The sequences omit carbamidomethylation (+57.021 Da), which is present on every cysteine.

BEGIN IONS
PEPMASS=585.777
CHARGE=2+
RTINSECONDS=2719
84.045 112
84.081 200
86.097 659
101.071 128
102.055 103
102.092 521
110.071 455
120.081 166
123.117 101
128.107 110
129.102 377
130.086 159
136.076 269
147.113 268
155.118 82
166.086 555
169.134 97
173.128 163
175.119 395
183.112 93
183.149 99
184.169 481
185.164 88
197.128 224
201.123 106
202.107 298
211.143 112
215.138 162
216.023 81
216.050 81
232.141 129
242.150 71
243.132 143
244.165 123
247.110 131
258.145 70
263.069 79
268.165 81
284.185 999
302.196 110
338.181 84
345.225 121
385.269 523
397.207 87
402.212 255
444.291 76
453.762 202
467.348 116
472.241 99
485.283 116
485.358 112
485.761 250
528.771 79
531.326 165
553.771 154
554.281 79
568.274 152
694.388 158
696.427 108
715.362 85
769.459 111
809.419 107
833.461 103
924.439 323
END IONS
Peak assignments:
175.12	y(1) +R
232.14	y(2) +G
345.23	y(3) +I
444.29	y(4) +V
531.33	y(5) +S
694.39	y(6) +Y
809.42	y(7) +D
924.44	y(8) +D
247.11	b(2) +VM[Oxidation]
183.11	b(2)-64
86.10	imm(L/I)
136.08	imm(Y)
Sequence: VM[Oxidation]DDYSVIGR (99%)
Chemical formula: C49H79N13O18S; Theoretical neutral mass: 1169.5387 Da; Share of listed intensity explained: 21%; Protein's organism: Mus musculus; Neutral mass: 1169.539 Da; Order not fixed by the main ion series: V1-M2

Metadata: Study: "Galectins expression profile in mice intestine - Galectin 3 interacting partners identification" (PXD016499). Species of origin: Mus musculus. Recorded for this sample: strain: C57BL/6; material: jejunum enterocytes. The peptides result from digestion with trypsin. Fragmentation used: HCD.